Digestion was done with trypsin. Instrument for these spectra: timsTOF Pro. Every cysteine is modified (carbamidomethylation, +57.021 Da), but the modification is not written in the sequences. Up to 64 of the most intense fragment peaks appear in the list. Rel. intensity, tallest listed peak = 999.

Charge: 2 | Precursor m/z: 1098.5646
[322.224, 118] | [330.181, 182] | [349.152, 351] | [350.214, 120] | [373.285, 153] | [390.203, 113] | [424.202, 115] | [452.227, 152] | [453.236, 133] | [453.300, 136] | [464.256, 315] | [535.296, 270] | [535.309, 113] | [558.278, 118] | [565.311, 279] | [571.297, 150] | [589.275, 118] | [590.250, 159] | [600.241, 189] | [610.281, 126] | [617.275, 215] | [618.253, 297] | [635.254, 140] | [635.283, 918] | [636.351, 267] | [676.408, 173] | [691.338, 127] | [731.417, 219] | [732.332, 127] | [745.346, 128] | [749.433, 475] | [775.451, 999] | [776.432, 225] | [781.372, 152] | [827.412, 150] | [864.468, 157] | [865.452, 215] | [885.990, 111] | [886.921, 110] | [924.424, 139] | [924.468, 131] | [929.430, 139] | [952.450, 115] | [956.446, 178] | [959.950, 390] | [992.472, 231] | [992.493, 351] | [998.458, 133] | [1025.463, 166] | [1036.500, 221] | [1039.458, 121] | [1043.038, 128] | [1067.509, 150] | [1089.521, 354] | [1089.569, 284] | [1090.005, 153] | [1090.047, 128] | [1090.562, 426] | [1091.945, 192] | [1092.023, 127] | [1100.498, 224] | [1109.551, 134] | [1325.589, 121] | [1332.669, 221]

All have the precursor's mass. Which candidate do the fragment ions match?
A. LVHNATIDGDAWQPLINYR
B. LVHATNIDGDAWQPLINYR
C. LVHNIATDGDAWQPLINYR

A fits best. Tally of matched b and y ions: 13 for A, 11 for B and 11 for C.

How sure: firm
Peak identities:
| m/z | ion |
|---|---|
| 322.22 | a3+ |
| 350.21 | b3+ |
| 452.23 | y3+ |
| 464.26 | b4+ |
| 535.30 | b5+ |
| 565.31 | y4+ |
| 636.35 | b6+ |
| 731.42 | b7-H2O+ |
| 749.43 | b7+ |
| 775.45 | y6+ |
| 864.47 | b8+ |
| 992.49 | y17++ |
| 1036.50 | b10+ |
| 1089.52 | b11-H2O+ |
| 1089.57 | y8+ |
| 1090.05 | p-NH3++ |
| 1332.67 | y11+ |